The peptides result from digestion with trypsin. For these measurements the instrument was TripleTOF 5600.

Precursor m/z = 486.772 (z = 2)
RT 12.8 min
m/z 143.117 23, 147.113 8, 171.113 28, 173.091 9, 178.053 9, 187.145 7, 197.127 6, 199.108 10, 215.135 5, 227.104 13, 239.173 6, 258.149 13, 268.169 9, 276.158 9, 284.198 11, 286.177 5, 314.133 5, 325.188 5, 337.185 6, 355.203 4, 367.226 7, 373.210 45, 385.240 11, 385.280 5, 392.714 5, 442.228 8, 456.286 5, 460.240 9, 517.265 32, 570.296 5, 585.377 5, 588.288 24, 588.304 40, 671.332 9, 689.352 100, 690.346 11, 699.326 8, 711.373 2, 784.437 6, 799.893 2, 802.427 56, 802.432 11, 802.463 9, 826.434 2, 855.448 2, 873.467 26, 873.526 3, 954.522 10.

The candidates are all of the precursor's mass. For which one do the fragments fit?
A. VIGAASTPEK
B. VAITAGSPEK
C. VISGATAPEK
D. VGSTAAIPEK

The answer is B, VAITAGSPEK.

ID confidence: 0.99
Fragment assignments:
m/z 143.12: a2
m/z 147.11: y1
m/z 171.11: b2
m/z 173.09: TA internal
m/z 199.11: PE-CO internal
m/z 227.10: PE internal
m/z 258.15: y2-H2O
m/z 268.17: AIT-H2O internal
m/z 276.16: y2
m/z 284.20: b3
m/z 286.18: AIT internal
m/z 355.20: y3-H2O
m/z 373.21: y3
m/z 385.24: b4
m/z 392.71: y8-H2O^2
m/z 442.23: y4-H2O
m/z 456.29: b5
m/z 460.24: y4
m/z 517.27: y5
m/z 570.30: y6-H2O
m/z 588.30: y6
m/z 671.33: y7-H2O
m/z 689.35: y7
m/z 802.43: y8
m/z 826.43: b9
m/z 855.45: y9-H2O
m/z 873.47: y9